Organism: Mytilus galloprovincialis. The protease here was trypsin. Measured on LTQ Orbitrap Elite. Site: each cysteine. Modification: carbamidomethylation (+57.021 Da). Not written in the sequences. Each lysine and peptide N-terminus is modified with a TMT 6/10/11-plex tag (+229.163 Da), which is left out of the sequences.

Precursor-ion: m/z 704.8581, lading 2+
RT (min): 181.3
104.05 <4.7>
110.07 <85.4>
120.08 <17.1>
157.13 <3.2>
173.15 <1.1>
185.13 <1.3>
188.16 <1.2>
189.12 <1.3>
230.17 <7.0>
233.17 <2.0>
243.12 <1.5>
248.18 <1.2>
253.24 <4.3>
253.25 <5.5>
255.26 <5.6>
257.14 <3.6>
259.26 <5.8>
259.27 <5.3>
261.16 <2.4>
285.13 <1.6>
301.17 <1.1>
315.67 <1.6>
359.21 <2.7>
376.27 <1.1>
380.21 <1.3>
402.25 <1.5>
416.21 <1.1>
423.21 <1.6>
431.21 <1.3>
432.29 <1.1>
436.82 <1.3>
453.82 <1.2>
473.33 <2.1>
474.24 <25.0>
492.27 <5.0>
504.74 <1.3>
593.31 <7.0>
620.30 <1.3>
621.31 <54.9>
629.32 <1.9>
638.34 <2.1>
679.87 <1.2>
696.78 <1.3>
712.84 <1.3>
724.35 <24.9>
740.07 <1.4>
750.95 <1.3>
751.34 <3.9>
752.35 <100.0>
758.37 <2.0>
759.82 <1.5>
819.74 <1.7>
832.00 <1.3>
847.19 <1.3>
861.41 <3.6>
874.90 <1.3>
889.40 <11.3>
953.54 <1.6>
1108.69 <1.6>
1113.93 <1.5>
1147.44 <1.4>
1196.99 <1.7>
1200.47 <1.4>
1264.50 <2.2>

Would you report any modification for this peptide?
No.

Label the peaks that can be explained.
y2+ (189.12) | b1+ (359.21) | b2+ (474.24) | b3+ (621.31) | b4+ (752.35) | b5+ (889.40) | a3+ (593.31) | a4+ (724.35) | a5+ (861.41) | int. LA-CO (157.13) | int. LA (185.13) | int. FL-CO (233.17) | int. HF-CO (257.14) | int. FL (261.16) | int. HF (285.13) | imm(M) (104.05) | imm(H) (110.07) | imm(F) (120.08) | whole tag (230.17)

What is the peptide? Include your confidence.
EDFMHFLAIG (85%)